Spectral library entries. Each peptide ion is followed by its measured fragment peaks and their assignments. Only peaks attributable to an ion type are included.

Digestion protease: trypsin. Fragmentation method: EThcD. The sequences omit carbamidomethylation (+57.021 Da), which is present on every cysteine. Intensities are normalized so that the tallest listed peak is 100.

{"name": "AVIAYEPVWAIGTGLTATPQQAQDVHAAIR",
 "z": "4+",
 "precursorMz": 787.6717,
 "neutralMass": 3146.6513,
 "masses": [284.197, 355.234, 372.260, 482.757, 518.297, 535.323, 546.787, 667.352, 709.866, 717.876, 745.144, 745.387, 753.395, 783.168, 783.418, 783.669, 795.908, 803.918, 860.461, 888.971, 931.815, 939.495, 968.006, 968.508, 993.189, 1307.678, 1389.209, 1424.726, 1425.229, 1432.737, 1481.267, 1481.771, 1495.788, 1659.909, 1660.911],
 "heights": [7.5, 16.1, 5.4, 4.4, 22.1, 16.8, 10.1, 10.9, 5.1, 26.7, 5.4, 25.6, 44.3, 58.4, 98.6, 100.0, 5.4, 29.7, 10.9, 14.4, 7.2, 4.6, 6.0, 8.1, 4.6, 69.5, 8.4, 5.9, 11.2, 5.2, 6.6, 14.4, 11.3, 11.0, 13.5],
 "ann": ["b3", "b4", "c4", "z9²⁺", "b5", "c5", "z10²⁺", "y12²⁺", "z13²⁺", "y13²⁺", "y28⁴⁺", "z14²⁺", "y14²⁺", "prec-H2O⁴⁺", "prec-NH3⁴⁺", "prec-NH3⁴⁺ iso1", "z15²⁺", "y15²⁺", "y16²⁺", "y17²⁺", "y26³⁺", "y18²⁺", "y19²⁺", "y19²⁺ iso1", "y28³⁺", "z25²⁺", "z26²⁺", "z27²⁺", "z27²⁺ iso1", "y27²⁺", "z28²⁺", "z28²⁺ iso1", "c29²⁺", "c16", "c16 iso1"]}
Confidence in the match: 99%